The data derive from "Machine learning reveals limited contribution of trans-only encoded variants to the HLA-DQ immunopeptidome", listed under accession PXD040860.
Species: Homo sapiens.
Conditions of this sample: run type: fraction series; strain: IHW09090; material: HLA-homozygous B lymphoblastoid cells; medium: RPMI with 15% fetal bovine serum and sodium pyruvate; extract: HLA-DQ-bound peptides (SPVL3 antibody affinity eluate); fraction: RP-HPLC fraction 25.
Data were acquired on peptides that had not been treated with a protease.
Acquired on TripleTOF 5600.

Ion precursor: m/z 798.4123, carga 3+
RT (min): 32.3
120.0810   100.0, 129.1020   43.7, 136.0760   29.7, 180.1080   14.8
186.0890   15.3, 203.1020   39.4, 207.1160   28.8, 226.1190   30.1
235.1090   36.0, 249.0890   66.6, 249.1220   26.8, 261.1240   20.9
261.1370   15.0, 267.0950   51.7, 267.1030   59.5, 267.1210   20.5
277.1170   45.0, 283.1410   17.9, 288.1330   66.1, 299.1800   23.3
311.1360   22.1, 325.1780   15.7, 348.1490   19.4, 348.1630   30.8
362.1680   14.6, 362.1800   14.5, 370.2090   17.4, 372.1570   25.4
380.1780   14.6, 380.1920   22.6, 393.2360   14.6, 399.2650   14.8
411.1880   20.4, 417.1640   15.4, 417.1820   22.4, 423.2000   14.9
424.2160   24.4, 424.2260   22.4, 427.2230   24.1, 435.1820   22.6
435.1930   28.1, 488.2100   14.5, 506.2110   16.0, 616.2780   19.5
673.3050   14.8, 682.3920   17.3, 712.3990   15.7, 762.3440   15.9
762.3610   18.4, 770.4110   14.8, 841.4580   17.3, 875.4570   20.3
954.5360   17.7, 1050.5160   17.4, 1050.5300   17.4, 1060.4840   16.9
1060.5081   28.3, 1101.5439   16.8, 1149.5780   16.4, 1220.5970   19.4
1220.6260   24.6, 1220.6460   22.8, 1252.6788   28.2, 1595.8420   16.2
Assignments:
267.10,y2 +M[Oxidation]T
380.18,y3 +I
1050.52,y9
1149.58,y10 +V
1220.63,y11 +A
435.18,b4
506.21,b5 +A
762.34,b8 +QGA
875.46,b9 +L
1060.51,b11 +AN
203.10,y2-CH4SO
249.09,y2-H2O
362.18,y3-H2O
288.13,b3-H2O
417.18,b4-H2O
488.21,b5-H2O
616.28,b6-H2O
673.31,b7-H2O
370.21,internal-QGAL
435.19,internal-SFEA
120.08,immonium F
Top hit: ASFEAQGALANIAVDKANLEIM[Oxidation]T [90%]
Modifications: oxidation on M22
Molecular formula: C103H169N27O36S
Calculated monoisotopic mass: 2392.1944 Da
Mass error: +8.6 ppm
From protein: HLA class II histocompatibility antigen, DR alpha chain (HLA-DRA, P01903)
Position in protein: 77-99
Protein's organism: Homo sapiens
Precursor neutral mass: 2392.215 Da
Order not fixed by the main ion series: A1-E4, Q6-A8, A10-N11, D15-E20, M22-T23